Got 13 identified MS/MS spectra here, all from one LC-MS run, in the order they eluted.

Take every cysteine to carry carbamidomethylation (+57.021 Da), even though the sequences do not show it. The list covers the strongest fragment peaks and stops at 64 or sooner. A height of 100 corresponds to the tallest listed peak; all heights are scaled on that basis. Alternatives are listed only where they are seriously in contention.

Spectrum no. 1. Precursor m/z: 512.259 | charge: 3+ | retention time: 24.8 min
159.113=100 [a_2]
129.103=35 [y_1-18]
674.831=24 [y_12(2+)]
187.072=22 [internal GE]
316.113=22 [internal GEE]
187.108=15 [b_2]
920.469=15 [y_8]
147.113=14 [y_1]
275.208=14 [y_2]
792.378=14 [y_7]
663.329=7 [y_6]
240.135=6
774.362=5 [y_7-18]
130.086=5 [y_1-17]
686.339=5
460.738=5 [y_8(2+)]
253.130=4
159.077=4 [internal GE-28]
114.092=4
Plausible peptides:
- SVGEEIKEGSDEKK, 0.90
Molecular formula: C63H107N17O27
Bond coverage: 6 of 13
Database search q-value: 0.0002
Source protein: Methyltransferase PMT26 (LOC101264521, A0A3Q7GLR8)

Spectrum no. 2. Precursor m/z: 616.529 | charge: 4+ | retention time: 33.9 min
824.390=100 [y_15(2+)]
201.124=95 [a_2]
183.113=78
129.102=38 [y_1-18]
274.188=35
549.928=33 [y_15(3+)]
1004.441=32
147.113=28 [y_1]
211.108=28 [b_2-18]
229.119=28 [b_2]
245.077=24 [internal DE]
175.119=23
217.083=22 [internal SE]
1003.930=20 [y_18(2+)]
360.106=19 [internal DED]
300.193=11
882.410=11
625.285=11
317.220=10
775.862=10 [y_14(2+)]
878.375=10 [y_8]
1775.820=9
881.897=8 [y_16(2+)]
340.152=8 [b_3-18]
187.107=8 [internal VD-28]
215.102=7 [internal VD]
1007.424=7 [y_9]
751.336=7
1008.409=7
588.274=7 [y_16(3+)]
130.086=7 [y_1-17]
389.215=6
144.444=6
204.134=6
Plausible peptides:
- EVEVDEDPSEAKKEGEDETAEK, 0.90
Molecular formula: C100H159N25O47
Bond coverage: 8 of 21
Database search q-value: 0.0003
Source protein: Histidine kinase/HSP90-like ATPase domain-containing protein (LOC101254814, A0A3Q7HA43)

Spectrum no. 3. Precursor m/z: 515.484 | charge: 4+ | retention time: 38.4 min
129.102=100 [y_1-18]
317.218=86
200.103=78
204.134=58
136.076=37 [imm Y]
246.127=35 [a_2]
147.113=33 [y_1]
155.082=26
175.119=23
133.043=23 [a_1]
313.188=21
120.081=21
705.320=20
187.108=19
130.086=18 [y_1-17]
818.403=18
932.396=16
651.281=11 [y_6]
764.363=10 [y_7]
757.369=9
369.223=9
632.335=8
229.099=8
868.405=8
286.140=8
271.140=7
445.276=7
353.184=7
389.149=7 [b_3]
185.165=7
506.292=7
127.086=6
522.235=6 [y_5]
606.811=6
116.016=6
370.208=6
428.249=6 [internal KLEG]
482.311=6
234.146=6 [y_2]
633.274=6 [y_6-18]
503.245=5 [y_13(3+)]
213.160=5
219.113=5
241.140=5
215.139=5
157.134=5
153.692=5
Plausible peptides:
- CLDYKNEDEKLEGCASK, 0.90
Molecular formula: C84H135N23O33S2
Bond coverage: 7 of 16
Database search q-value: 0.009
Source protein: Protein TAP1-like (Q9XG51)

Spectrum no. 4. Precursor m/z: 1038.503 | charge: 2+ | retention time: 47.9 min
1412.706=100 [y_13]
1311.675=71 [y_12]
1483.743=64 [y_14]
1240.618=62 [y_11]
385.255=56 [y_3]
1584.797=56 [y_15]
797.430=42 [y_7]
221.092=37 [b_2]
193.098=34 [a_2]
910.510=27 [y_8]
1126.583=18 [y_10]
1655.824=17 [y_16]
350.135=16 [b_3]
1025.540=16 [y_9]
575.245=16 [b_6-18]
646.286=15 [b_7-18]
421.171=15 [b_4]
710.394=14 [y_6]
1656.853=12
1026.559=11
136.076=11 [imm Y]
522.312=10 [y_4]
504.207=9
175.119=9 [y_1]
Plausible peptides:
- GYEAATATANTDLSSTHPIR, 0.99
Molecular formula: C87H138N26O33
Bond coverage: 16 of 19
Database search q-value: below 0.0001
Source protein: 14-3-3 protein 12 (TFT12, K4BXW5)

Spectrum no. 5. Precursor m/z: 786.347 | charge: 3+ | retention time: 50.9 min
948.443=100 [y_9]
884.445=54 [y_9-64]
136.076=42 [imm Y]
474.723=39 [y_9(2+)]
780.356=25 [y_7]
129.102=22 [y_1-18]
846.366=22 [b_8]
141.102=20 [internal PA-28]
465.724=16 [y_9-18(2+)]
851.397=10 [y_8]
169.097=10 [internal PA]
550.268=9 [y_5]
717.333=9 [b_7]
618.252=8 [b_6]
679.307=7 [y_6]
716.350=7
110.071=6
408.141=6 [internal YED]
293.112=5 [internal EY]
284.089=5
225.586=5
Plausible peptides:
- M[Oxidation]LNDGAVEYEDGVPATEAQM[Oxidation]GK, 0.90
Molecular formula: C97H153N25O39S2
Bond coverage: 8 of 21
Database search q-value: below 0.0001
Source protein: Cytochrome c domain-containing protein (LOC101248061, A0A3Q7FDY7)

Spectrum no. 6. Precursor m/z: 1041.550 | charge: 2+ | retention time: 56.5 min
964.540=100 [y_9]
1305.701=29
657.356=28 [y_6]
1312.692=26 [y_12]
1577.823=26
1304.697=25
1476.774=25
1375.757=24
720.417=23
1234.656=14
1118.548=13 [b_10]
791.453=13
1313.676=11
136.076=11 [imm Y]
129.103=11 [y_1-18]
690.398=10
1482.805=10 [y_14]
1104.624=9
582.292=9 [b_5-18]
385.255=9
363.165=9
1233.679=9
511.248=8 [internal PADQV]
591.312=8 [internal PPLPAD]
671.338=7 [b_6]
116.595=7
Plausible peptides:
- ELDKNAVGYQPPLPADQVK, 0.90
Molecular formula: C93H148N24O30
Bond coverage: 5 of 18
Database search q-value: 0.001
Source protein: DNA/RNA-binding protein Alba-like domain-containing protein (A0A3Q7G8C8)

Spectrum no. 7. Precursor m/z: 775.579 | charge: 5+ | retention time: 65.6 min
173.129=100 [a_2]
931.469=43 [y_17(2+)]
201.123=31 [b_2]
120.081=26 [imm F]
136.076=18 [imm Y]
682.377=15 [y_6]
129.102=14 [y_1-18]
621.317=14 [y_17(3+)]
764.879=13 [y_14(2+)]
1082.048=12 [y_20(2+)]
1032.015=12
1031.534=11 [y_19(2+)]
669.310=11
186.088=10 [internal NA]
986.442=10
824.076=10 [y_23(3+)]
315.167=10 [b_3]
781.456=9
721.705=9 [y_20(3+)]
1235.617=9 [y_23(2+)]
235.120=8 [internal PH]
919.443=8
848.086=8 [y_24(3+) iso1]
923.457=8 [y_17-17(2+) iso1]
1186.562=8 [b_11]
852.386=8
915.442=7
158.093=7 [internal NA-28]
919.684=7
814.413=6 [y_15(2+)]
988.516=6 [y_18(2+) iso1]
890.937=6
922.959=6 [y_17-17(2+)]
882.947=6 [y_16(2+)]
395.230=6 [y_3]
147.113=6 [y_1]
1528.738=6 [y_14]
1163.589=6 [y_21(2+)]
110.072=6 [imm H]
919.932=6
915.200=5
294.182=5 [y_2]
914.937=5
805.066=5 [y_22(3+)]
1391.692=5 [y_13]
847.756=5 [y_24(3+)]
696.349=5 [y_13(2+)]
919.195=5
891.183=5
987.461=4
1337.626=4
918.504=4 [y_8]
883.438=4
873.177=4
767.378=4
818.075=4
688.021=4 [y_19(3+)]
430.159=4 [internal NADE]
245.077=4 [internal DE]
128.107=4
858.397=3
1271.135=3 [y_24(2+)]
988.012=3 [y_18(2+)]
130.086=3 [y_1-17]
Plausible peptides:
- TVNADELDKAEFAGSYTSLPHVHGSNTNHVTSVTFK, 0.99
Molecular formula: C169H257N47O58
Bond coverage: 20 of 35
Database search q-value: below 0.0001

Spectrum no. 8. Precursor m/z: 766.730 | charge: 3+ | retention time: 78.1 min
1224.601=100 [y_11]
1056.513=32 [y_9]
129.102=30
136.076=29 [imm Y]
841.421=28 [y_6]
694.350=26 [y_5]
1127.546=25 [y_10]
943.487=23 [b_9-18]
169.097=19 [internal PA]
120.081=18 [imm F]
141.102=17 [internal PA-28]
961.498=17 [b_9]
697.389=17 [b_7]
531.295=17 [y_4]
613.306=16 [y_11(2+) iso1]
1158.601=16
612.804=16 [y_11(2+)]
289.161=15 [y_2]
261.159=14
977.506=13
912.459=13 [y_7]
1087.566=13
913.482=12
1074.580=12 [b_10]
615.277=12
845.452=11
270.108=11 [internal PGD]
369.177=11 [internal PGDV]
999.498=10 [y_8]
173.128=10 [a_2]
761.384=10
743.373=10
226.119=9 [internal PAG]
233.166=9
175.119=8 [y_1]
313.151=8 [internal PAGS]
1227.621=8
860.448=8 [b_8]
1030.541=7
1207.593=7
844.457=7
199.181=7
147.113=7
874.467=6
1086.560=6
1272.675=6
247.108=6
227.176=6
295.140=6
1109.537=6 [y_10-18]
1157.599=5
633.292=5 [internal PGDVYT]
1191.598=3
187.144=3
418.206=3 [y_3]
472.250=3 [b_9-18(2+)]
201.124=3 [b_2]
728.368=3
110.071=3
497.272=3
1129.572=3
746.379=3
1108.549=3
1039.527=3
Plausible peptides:
- SLKPGDVYTIPAGSAFYLENR, 0.99
Molecular formula: C105H160N26O32
Bond coverage: 15 of 20
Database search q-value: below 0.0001
Source protein: Cupin type-1 domain-containing protein (LOC101267490, A0A3Q7FJD7)

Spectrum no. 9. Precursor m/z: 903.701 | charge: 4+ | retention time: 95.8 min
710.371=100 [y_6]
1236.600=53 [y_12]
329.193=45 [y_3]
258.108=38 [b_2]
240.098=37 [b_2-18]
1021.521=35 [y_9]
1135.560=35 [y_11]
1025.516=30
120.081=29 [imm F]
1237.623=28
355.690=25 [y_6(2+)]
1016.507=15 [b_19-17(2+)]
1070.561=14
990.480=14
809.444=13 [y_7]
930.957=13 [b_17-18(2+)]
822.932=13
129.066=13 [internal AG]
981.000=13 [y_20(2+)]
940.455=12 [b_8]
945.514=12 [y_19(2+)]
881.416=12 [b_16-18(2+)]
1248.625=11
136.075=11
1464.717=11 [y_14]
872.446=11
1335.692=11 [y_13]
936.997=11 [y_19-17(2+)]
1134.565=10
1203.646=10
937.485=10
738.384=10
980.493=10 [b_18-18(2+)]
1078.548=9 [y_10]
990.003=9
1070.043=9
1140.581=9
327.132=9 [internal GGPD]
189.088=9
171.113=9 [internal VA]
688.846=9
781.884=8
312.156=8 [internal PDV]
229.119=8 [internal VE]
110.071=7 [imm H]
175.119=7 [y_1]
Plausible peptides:
- EQFPTLSHADFHQLAGVVAVEVTGGPDVPFHPGR, 0.90
Molecular formula: C164H243N45O48
Bond coverage: 14 of 33
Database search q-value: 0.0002

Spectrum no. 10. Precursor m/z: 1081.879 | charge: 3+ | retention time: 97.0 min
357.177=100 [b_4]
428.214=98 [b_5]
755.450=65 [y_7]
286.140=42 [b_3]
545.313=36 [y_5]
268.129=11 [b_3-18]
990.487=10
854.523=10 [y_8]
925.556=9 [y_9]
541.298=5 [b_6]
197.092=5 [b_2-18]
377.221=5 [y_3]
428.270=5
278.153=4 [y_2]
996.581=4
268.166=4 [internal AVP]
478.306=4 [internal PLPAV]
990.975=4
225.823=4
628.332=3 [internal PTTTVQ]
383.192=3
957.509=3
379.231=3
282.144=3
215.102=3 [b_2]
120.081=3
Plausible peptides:
- [Acetyl]-ATAAAIPTTTVQSLENDM[Oxidation]ATDSAAVPLPAVMK, 0.90
Molecular formula: C138H231N35O50S2
Bond coverage: 11 of 31
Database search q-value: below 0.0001
Source protein: Large ribosomal subunit protein uL4 C-terminal domain-containing protein (LOC101259570, A0A3Q7HW81)

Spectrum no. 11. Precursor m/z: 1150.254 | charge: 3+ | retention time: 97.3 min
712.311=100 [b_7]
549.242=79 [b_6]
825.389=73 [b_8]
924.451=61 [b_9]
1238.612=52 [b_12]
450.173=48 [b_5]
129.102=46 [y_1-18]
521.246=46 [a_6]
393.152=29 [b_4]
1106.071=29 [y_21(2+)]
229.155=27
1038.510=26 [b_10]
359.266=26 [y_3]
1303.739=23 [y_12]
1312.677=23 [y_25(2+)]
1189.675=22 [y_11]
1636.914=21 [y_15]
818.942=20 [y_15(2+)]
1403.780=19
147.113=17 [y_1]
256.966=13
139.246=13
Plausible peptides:
- [Gln->pyro-Glu]-QSGHGVYIVNLSPGSMMAPHVNPTAIEYGVVLK, 0.90
Molecular formula: C155H242N40O45S2
Bond coverage: 13 of 32
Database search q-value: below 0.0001
Source protein: Cupin type-1 domain-containing protein (LOC101260540, A0A3Q7H3C7)

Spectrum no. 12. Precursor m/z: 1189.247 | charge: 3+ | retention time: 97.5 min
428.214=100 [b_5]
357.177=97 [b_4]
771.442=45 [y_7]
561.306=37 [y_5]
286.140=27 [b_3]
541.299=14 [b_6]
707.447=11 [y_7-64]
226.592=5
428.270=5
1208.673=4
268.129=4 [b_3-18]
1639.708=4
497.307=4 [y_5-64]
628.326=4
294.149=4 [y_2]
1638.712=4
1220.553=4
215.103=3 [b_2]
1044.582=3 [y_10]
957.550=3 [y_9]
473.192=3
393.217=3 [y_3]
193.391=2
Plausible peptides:
- [Acetyl]-ATAAAIPTTTVQSFENDMATDGGSAASSVPLPAVM[Oxidation]K, 0.90
Molecular formula: C151H245N39O56S2
Bond coverage: 11 of 35
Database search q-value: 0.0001
Source protein: Large ribosomal subunit protein uL4 C-terminal domain-containing protein (LOC101253039, A0A3Q7IM38)

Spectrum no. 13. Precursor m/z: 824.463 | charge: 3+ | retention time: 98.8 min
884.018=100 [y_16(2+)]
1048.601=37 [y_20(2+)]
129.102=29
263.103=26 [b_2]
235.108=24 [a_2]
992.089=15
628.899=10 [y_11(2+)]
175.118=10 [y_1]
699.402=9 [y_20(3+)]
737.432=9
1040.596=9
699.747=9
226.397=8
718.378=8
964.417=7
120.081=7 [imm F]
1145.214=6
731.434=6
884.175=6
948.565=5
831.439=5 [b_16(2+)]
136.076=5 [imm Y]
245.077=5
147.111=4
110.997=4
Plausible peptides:
- DFLGGSKPNLADLAVYGVLRPIR, 0.90
Molecular formula: C113H183N31O31
Bond coverage: 6 of 22
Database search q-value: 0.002
Source protein: Prostaglandin E synthase 2 (LOC101268179, A0A3Q7H3K3)

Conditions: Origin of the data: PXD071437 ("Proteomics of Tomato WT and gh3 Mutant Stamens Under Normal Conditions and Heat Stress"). Species sampled: Solanum lycopersicum. Sample conditions: strain: Micro-Tom; material: stamens from 10 mm floral buds. Digestion: trypsin. Measured on Q Exactive.